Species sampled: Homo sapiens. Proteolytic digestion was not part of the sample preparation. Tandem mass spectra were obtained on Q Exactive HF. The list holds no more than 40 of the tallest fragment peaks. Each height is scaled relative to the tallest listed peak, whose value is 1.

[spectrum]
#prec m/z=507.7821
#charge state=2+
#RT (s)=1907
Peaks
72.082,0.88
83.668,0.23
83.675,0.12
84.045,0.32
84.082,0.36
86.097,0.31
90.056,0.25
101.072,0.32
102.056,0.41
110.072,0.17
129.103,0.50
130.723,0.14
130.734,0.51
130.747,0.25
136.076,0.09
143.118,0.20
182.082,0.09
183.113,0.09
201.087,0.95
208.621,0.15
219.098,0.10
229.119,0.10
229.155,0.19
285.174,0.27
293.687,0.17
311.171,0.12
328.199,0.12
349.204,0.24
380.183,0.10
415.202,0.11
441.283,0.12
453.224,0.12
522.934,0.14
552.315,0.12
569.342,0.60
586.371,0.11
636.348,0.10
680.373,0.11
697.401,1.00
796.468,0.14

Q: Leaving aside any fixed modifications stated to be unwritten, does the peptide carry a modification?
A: No reportable modification.

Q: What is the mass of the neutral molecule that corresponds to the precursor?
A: By the relation M = (m/z − 1.00728) × 2, M is 1013.550 Da.

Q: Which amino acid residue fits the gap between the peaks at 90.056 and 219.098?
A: The gap amounts to 129.042; the matching residue is glutamate (E) at residue mass 129.043.

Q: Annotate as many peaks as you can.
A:
  72.082 imm. V
  84.045 imm. E-H2O
  84.082 imm. K-NH3
  86.097 imm. L/I
  90.056 y1
  101.072 imm. Q
  102.056 imm. E
  183.113 b2-NH3
  201.087 y2-H2O
  219.098 y2
  229.119 int VE
  285.174 b5(2+)
  311.171 b3-NH3
  328.199 b3
  349.204 b6(2+)
  441.283 b4
  552.315 b5-NH3
  569.342 b5
  680.373 b6-NH3
  697.401 b6
  796.468 b7

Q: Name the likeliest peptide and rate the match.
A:
1. KAQLQQVEA (99%)

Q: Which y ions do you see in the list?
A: y1 and y2.

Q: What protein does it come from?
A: Survival of motor neuron-related-splicing factor 30 (SMNDC1, O75940), residues 13 to 21.

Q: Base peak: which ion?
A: m/z 697.401 is labelled b6, which refers to the first 6 residues (KAQLQQ), charge 1+.